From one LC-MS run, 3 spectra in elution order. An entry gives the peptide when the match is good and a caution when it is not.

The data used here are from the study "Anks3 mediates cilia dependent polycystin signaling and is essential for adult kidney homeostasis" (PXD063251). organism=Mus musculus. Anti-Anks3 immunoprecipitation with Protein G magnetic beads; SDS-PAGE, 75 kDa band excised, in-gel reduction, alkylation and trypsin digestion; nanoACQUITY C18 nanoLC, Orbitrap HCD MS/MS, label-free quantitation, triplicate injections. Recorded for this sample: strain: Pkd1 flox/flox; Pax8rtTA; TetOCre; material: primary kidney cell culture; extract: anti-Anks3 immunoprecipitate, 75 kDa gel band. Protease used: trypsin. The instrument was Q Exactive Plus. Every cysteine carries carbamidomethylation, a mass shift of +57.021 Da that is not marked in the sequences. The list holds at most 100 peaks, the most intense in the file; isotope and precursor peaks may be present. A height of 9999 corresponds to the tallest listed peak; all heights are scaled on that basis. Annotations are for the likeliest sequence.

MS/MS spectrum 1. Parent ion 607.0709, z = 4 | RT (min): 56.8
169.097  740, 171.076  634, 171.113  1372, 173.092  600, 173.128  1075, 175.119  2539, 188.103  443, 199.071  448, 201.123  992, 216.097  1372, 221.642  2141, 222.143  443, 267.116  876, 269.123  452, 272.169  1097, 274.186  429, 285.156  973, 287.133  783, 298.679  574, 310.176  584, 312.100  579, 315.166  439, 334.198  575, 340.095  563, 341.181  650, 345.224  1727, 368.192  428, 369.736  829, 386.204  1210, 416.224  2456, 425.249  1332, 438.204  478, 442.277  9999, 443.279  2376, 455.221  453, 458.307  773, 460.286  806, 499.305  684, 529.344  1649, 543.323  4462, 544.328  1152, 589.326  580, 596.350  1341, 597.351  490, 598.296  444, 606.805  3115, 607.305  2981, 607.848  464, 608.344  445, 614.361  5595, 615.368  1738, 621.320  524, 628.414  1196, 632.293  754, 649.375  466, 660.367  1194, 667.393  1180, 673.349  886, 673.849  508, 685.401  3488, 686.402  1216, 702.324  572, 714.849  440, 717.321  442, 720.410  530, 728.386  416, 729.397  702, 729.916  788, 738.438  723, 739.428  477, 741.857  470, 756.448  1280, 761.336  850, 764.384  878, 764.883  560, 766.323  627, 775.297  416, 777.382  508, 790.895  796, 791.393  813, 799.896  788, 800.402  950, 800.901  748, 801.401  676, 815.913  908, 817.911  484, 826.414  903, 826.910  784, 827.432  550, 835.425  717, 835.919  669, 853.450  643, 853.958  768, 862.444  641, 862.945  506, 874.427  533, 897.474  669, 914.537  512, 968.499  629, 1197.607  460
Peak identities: 175.12 = y1 | 274.19 = y2 | 345.22 = y3 | 442.28 = y4 | 221.64 = y4²⁺ | 543.32 = y5 | 272.17 = y5²⁺ | 614.36 = y6 | 685.40 = y7 | 756.45 = y8 | 171.11 = b2 | 285.16 = b3 | 386.20 = b4 | 764.38 = b15²⁺ | 799.90 = b16²⁺ | 835.43 = b17²⁺ | 425.25 = y4-NH3 | 596.35 = y6-H2O | 298.68 = y6-H2O²⁺ | 667.39 = y7-H2O | 334.20 = y7-H2O²⁺ | 729.92 = y16-NH3²⁺ | 853.45 = y18-H2O²⁺ | 853.96 = y18-NH3²⁺ | 968.50 = y20-NH3²⁺ | 368.19 = b4-H2O | 455.22 = b5-H2O | 790.90 = b16-H2O²⁺ | 826.41 = b17-H2O²⁺ | 169.10 = PA internal | 173.09 = AT internal | 188.10 = NT-CO internal | 216.10 = NT internal | 269.12 = ANT-H2O internal | 287.13 = ANT internal | 315.17 = AAAT internal | 341.18 = AATP internal | 222.14 = y4²⁺ M+1 | 443.28 = y4 M+1 | 544.33 = y5 M+1 | 597.35 = y6-H2O M+1 | 615.37 = y6 M+1 | 686.40 = y7 M+1 | 764.88 = b15²⁺ M+1 | 791.39 = b16-H2O²⁺ M+1 | 800.40 = b16²⁺ M+1 | 800.90 = b16²⁺ M+2 | 801.40 = b16²⁺ M+3 | 826.91 = b17-H2O²⁺ M+1 | 835.92 = b17²⁺ M+1
Ranked matches:
1. VANTSTQTM[Oxidation]GPR[Dimethyl]PAAAAAAATPAVR	75%
2. other	25%

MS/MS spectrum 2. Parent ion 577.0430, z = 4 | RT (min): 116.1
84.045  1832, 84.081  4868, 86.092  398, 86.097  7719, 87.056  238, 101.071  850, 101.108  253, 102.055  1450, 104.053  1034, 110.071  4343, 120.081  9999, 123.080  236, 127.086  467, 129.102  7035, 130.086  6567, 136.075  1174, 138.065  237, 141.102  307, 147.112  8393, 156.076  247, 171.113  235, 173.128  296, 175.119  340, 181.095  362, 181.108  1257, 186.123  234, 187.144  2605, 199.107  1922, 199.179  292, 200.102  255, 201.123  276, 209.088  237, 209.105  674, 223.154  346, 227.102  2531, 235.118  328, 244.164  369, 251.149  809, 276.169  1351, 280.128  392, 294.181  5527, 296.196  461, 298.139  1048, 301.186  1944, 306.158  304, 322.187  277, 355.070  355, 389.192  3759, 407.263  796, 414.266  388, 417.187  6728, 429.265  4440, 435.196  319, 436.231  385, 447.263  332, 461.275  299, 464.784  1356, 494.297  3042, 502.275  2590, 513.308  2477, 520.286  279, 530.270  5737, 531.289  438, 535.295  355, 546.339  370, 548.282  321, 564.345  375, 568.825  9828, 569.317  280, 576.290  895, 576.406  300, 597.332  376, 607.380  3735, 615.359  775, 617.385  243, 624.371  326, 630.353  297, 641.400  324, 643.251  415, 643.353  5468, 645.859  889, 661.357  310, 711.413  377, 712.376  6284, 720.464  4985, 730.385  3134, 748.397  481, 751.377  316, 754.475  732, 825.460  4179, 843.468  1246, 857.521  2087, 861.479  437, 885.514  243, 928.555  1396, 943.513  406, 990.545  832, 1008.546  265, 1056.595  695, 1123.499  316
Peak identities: 147.11 = y1 | 244.16 = y2 | 301.19 = y3 | 414.27 = y4 | 641.40 = y6 | 754.48 = y7 | 885.51 = y8 | 200.10 = b2 | 436.23 = b4 | 535.30 = b5 | 751.38 = b7 | 1123.50 = b11 | 129.10 = y1-H2O | 130.09 = y1-NH3 | 624.37 = y6-NH3 | 280.13 = PEA-H2O internal | 298.14 = PEA internal | 84.05 = immonium E-H2O | 84.08 = immonium K-NH3 | 86.10 = immonium L/I | 101.07 = immonium Q | 101.11 = immonium K | 102.06 = immonium E | 104.05 = immonium M | 110.07 = immonium H
Ranked matches:
1. AQVHVSEEGGEPEAMLQVLGPK	99%

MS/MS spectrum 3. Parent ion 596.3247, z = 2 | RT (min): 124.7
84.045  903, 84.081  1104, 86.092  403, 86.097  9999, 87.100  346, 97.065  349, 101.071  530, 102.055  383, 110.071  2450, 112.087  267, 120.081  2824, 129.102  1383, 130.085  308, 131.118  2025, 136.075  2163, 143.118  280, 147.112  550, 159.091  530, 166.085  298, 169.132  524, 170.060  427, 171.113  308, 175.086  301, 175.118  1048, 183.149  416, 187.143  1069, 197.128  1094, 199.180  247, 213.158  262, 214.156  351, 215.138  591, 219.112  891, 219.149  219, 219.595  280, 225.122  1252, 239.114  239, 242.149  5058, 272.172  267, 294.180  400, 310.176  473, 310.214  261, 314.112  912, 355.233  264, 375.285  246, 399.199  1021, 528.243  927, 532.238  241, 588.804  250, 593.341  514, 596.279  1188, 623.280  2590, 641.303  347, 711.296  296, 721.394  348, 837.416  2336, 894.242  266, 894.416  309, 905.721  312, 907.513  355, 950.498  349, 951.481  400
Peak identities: 147.11 = y1 | 310.18 = y2 | 837.42 = y6 | 950.50 = y7 | 242.15 = b2 | 355.23 = b3 | 129.10 = y1-H2O | 130.09 = y1-NH3 | 623.28 = y4-H2O | 225.12 = b2-NH3 | 214.16 = a2 | 169.13 = PV-CO internal | 197.13 = PV internal | 310.21 = LPV internal | 399.20 = PVW[Oxidation] internal | 528.24 = PVW[Oxidation]E internal | 84.05 = immonium E-H2O | 84.08 = immonium K-NH3 | 86.10 = immonium L/I | 101.07 = immonium Q | 102.06 = immonium E | 136.08 = immonium Y | 159.09 = immonium W | 87.10 = immonium L/I M+1
Ranked matches:
1. LQLPVW[Oxidation]EYK	65%
2. other	35%